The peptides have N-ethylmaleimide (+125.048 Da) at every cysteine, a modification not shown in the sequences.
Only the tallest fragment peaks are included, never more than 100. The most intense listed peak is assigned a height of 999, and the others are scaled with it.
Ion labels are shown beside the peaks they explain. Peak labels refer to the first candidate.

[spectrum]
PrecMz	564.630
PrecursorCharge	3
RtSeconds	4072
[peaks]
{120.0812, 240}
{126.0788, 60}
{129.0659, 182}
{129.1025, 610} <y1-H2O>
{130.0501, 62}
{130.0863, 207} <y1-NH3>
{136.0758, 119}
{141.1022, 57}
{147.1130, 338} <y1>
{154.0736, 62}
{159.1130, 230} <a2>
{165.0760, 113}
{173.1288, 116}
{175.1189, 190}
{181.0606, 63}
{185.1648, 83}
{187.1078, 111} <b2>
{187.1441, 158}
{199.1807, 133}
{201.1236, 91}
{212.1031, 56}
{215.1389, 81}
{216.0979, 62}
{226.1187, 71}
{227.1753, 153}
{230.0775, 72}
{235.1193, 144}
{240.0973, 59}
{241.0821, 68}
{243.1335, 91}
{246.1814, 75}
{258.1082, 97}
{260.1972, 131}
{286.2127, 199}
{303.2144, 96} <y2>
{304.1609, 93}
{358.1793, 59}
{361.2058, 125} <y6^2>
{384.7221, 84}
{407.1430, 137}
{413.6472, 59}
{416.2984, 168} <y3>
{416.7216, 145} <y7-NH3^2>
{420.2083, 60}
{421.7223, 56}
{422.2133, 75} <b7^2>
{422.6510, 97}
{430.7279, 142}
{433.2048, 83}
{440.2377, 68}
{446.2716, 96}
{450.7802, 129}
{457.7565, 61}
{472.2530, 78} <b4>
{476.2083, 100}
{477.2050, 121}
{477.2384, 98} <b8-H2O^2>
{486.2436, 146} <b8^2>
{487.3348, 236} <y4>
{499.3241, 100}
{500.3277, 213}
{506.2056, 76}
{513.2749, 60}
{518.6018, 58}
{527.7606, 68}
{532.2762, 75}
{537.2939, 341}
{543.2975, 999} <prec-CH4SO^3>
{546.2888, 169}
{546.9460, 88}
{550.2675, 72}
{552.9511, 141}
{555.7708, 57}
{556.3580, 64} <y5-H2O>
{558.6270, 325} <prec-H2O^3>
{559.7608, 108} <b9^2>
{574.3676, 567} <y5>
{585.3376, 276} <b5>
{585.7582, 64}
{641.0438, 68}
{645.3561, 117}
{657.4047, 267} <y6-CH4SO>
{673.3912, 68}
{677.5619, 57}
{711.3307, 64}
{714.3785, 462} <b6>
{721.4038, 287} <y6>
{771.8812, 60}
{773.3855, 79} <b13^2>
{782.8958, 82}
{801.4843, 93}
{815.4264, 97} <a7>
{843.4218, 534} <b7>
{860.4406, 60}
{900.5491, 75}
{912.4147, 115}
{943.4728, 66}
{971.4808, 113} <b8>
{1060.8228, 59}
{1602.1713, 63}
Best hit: SVRELEEQM[Oxidation]SALRK (confidence 99%)
Modified residues: oxidation on M9
Chemical formula: C69H122N22O25S
Theoretical neutral mass: 1690.8672 Da
Matched intensity: 49%
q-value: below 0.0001
Precursor neutral mass: 1690.868 Da
Residues whose order the peaks leave open: S1-V2, R3-E4

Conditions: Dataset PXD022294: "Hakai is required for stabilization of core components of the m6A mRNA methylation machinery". The sample is from Drosophila melanogaster. Sample conditions: strain: S2R+; material: cells; genotype: control knockdown (lacZ dsRNA). The peptides result from digestion with trypsin. Peptides were fragmented with HCD and the spectra were recorded on Q Exactive Plus.